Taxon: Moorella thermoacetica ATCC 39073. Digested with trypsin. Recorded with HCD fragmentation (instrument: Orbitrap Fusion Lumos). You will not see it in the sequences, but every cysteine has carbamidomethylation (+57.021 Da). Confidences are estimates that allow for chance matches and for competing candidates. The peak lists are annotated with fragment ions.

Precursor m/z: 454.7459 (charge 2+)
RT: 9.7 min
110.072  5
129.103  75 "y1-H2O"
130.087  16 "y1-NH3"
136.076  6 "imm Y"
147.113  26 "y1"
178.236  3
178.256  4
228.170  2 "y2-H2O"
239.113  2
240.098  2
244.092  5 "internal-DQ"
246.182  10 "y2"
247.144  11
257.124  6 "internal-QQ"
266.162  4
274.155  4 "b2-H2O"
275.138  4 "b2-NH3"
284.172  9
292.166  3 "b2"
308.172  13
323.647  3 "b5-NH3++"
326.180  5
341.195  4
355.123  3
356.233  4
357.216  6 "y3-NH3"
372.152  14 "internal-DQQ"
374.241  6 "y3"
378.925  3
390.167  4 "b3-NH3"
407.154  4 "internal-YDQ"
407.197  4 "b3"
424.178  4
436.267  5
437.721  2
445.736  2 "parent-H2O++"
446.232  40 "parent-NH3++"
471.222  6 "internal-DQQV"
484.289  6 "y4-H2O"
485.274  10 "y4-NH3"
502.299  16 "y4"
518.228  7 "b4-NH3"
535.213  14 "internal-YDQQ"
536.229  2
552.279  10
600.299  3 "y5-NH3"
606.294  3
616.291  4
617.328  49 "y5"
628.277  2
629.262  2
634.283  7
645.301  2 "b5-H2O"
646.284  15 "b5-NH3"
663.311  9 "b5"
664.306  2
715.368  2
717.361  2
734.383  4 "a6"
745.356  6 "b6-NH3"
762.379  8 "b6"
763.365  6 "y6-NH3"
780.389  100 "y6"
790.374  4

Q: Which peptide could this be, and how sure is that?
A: KYDQQVK (almost certain)

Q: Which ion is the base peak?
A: The ion y6 accounts for m/z 780.389: the last 6 residues (YDQQVK), charge 1+.

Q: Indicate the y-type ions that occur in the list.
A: y1, y2, y3, y4, y5 and y6.